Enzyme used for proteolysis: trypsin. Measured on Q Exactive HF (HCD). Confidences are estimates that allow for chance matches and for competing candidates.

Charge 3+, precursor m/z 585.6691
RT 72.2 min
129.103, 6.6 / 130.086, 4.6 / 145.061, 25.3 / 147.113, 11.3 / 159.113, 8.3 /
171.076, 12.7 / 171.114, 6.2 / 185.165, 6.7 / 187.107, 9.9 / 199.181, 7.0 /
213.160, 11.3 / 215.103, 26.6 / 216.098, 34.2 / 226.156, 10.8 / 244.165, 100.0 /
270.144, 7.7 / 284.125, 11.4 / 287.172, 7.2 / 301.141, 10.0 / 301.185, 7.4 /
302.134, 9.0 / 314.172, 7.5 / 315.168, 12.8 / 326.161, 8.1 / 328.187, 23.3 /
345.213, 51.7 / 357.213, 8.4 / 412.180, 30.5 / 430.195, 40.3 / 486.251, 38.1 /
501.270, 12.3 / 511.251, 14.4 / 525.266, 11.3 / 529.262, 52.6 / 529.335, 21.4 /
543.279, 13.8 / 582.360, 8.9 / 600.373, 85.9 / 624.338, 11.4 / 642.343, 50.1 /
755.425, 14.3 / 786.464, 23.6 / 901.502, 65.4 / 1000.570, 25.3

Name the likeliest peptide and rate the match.
SGAVDVIIVDSVAALTPK
Confidence in the match: very strong, 99%
Other contenders: none in contention

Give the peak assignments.
244.17 -> y2; 600.37 -> y6; 901.50 -> y9; 529.26 -> b6; 345.21 -> y3; 642.34 -> b7; 430.20 -> b5; 216.10 -> b3; 412.18 -> b5-H2O; 215.10 -> int. VD; 1000.57 -> y10; 145.06 -> b2; 786.46 -> y8; 328.19 -> y3-NH3; 529.34 -> y5; 511.25 -> b6-H2O; 755.43 -> b8; 315.17 -> b4; 501.27 -> a6; 624.34 -> b7-H2O; 284.13 -> int. VDS-H2O; 147.11 -> y1; 213.16 -> int. VI; 226.16 -> y2-H2O; 187.11 -> int. SV; 302.13 -> int. VDS; 582.36 -> y6-H2O; 357.21 -> int. AALT; 159.11 -> int. SV-CO; 314.17 -> int. VDV; 287.17 -> a4; 185.17 -> int. VI-CO; 129.10 -> y1-H2O; 171.11 -> int. AV; 130.09 -> y1-NH3

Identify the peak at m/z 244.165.
m/z 244.165 is assigned as y2, that is, the last 2 residues (PK), charge 1+.

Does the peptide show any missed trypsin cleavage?
Count: 0.

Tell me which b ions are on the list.
b2, b3, b4, b5, b6, b7 and b8.

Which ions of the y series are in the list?
y1, y2, y3, y5, y6, y8, y9 and y10.